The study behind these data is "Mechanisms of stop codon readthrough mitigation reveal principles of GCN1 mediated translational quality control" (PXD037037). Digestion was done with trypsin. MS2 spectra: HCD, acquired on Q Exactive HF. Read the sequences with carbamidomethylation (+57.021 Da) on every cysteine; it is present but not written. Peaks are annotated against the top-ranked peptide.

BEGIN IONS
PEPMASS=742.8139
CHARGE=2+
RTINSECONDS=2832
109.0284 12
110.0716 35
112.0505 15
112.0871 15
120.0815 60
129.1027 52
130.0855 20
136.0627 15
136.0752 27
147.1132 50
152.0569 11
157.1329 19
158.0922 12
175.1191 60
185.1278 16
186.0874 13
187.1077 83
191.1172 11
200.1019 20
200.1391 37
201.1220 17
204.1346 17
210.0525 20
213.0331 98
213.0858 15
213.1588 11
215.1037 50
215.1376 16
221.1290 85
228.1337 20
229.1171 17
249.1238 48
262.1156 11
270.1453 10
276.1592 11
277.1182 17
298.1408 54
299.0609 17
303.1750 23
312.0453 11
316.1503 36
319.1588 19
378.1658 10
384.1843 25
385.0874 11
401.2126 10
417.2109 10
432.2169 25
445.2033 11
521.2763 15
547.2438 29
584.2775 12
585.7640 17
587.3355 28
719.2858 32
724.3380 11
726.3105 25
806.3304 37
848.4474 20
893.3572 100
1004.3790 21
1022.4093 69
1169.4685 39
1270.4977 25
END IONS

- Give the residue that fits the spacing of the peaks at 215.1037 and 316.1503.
  A difference of 101.0466 is observed; it matches threonine (T), residue mass 101.0477.

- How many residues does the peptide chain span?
  A total of 13 residues.

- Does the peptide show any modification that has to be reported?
  None.

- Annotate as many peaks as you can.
  175.1191: y1, 303.1750: y2, 432.2169: y3, 547.2438: y4, 719.2858: y6, 806.3304: y7, 893.3572: y8, 1022.4093: y9, 1169.4685: y10, 1270.4977: y11, 215.1037: b2, 316.1503: b3, 158.0922: y1-17, 1004.3790: y9-18, 298.1408: b3-18, 445.2033: b4-18, 187.1077: a2, 201.1220: int. VT, 221.1290: int. TF-28, 249.1238: int. TF, 277.1182: int. FE, 378.1658: int. TFE, 112.0871: immonium R-17, 120.0815: immonium F

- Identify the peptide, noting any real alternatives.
  DVTFESSGDDEQR (0.99)

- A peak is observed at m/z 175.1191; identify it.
  The ion at m/z 175.1191 is y1, corresponding to the last residue (R), charge 1+.

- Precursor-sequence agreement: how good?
  The mass error is +4.7 ppm, as the calculated m/z is 742.8104.